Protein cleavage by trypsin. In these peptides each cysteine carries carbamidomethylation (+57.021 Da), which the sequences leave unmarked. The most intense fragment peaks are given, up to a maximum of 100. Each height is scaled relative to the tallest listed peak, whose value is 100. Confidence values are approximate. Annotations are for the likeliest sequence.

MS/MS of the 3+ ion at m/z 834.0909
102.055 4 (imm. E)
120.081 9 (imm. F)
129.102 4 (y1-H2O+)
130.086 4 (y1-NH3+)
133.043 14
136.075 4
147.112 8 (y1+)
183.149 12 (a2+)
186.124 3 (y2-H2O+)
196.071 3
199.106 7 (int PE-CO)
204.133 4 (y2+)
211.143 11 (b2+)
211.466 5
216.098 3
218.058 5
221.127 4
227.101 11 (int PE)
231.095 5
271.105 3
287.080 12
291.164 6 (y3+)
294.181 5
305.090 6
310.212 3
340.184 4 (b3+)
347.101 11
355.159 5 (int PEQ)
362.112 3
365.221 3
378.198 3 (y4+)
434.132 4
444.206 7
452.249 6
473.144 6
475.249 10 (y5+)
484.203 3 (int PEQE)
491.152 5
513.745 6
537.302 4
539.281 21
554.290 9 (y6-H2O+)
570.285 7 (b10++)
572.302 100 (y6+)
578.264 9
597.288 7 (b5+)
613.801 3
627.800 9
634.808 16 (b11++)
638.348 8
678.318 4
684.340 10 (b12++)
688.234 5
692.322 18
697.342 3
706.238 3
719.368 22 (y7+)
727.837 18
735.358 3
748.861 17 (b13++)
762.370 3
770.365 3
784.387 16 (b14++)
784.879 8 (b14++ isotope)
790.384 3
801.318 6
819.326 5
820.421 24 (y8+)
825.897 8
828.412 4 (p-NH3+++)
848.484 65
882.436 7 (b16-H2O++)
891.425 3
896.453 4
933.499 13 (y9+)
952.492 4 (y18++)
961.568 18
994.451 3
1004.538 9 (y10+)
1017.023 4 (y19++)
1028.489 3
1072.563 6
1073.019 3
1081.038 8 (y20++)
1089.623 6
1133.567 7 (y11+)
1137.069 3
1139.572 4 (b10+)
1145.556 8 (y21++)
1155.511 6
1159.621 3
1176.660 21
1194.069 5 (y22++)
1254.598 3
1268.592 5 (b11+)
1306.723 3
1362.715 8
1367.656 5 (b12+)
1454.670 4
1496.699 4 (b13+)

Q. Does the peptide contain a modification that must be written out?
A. Modifications to report: none.

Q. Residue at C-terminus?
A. It is lysine (K).

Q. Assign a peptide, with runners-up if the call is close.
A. LPEQELSRADEVEALTFPPSSGK (confident)
Probable co-eluting peptide: GSCGESQLPLVSSAFK, charge 2, m/z 833.91; its peaks: y2+ 294.181, b3+ 305.090, b4+ 362.112, y3+ 365.221, y4+ 452.249, b5+ 491.152, y5+ 539.281, y6+ 638.348, b7+ 706.238, b8+ 819.326, y8+ 848.484, y9+ 961.568, y10+ 1089.623, y11+ 1176.660, y13+ 1362.715